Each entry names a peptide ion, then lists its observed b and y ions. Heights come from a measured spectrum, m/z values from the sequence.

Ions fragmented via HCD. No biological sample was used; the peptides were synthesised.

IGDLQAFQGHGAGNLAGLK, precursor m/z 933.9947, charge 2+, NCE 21
147.113 17 y_1
260.197 13 y_2
286.140 15 b_3
317.218 49 y_3
388.255 22 y_4
501.340 18 y_5
527.282 34 b_5
598.320 39 b_6
670.857 11 y_14^2+
672.404 29 y_7
734.886 35 y_15^2+
743.441 12 y_8
745.388 38 b_7
791.428 100 y_16^2+
800.462 77 y_9
804.400 19 b_17^2+
848.942 31 y_17^2+
860.942 47 b_18^2+
873.446 34 b_8
877.453 17 y_18^2+
930.468 15 b_9
937.521 25 y_10
994.543 93 y_11
1067.527 43 b_10
1122.601 51 y_12
1195.585 17 b_12
1252.607 10 b_13
1269.670 50 y_13
1366.650 13 b_14
1479.734 25 b_15
1550.771 22 b_16

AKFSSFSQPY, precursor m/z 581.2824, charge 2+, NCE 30
182.081 4 y_1
200.139 4 b_2
279.134 100 y_2
334.674 1 b_6^2+
347.208 2 b_3
378.190 1 b_7^2+
407.193 1 y_3
434.240 2 b_4
442.219 1 b_8^2+
490.745 1 b_9^2+
494.225 1 y_4
521.272 2 b_5
668.340 3 b_6
755.372 2 b_7
883.431 12 b_8

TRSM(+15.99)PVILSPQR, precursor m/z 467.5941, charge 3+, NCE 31
175.119 15 y_1
200.619 12 y_3^2+
244.135 3 y_4^2+
246.615 23 b_4^2+
258.156 3 b_2
295.142 12 b_5^2+
303.178 2 y_2
344.676 16 b_6^2+
345.188 11 b_3
400.230 32 y_3
457.760 2 b_8^2+
487.262 45 y_4
492.223 100 b_4
600.346 77 y_5
688.345 26 b_6
713.430 82 y_6
801.429 14 b_7
812.499 2 y_7
909.552 1 y_8
914.513 2 b_8

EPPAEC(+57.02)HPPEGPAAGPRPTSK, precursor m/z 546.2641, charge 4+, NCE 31
147.113 8 y_1
227.103 33 b_2
234.145 2 y_2
324.155 2 b_3
371.714 1 y_7^2+
395.193 1 b_4
407.233 3 y_8^2+
411.166 1 b_7^2+
422.226 7 y_13^3+
454.577 16 y_14^3+
459.692 2 b_8^2+
491.277 4 y_10^2+
500.264 1 y_15^3+
519.788 6 y_11^2+
553.607 3 y_16^3+
572.740 2 b_10^2+
584.309 1 y_12^2+
596.621 2 y_17^3+
601.251 2 b_11^2+
620.300 16 y_18^3+
632.836 14 y_13^2+
652.651 100 y_19^3+
681.362 26 y_14^2+
685.399 3 y_6
742.421 4 y_7
749.892 2 y_15^2+
813.458 4 y_8
821.325 3 b_7
884.495 1 y_9
894.428 2 y_17^2+
929.947 5 y_18^2+
1038.569 2 y_11

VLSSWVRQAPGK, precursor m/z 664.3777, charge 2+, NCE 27
147.113 20 y_1
204.134 7 y_2
213.160 39 b_2
300.192 7 b_3
301.187 100 y_3
372.224 10 y_4
471.269 7 y_8^2+
478.769 4 b_8^2+
500.283 9 y_5
514.288 3 b_9^2+
514.785 17 y_9^2+
558.301 87 y_10^2+
573.303 3 b_5
614.844 46 y_11^2+
656.384 30 y_6
755.452 21 y_7
828.473 4 b_7
941.532 15 y_8
956.531 11 b_8
1027.568 92 b_9
1028.564 60 y_9
1115.596 74 y_10
1181.643 6 b_11
1228.680 3 y_11

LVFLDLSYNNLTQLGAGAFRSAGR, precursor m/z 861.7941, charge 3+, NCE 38
175.119 20 y_1
213.160 100 b_2
232.140 5 y_2
303.178 8 y_3
360.228 27 b_3
390.210 22 y_4
411.222 9 y_8^2+
475.252 14 y_10^2+
531.794 7 y_11^2+
546.311 3 y_5
588.339 3 b_5
595.823 9 y_12^2+
646.347 16 y_13^2+
693.379 2 y_6
702.889 16 y_14^2+
759.910 18 y_15^2+
764.416 2 y_7
816.932 25 y_16^2+
821.438 4 y_8
892.475 3 y_9
898.464 38 y_17^2+
941.980 70 y_18^2+
949.496 9 y_10
998.522 61 y_19^2+
1056.035 42 y_20^2+
1062.580 6 y_11
1112.577 19 y_21^2+
1186.111 24 y_22^2+
1190.639 4 y_12
1291.687 6 y_13
1292.688 4 b_11

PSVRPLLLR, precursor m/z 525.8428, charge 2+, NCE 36
175.119 100 y_1
185.092 17 b_2
284.160 1 b_3
288.203 4 y_2
325.703 7 b_6^2+
382.245 8 b_7^2+
384.266 5 y_6^2+
401.287 2 y_3
433.800 7 y_7^2+
440.262 20 b_4
477.316 10 y_8^2+
514.371 2 y_4
611.424 60 y_5
650.398 10 b_6
763.482 39 b_7
876.567 24 b_8

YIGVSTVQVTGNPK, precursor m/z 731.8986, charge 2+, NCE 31
147.113 21 y_1
244.166 23 y_2
277.155 58 b_2
334.176 68 b_3
358.208 9 y_3
415.230 14 y_4
433.245 12 b_4
516.278 27 y_5
615.346 22 y_6
743.405 38 y_7
842.473 26 y_8
943.521 27 y_9
1030.553 93 y_10
1129.621 9 y_11
1186.643 100 y_12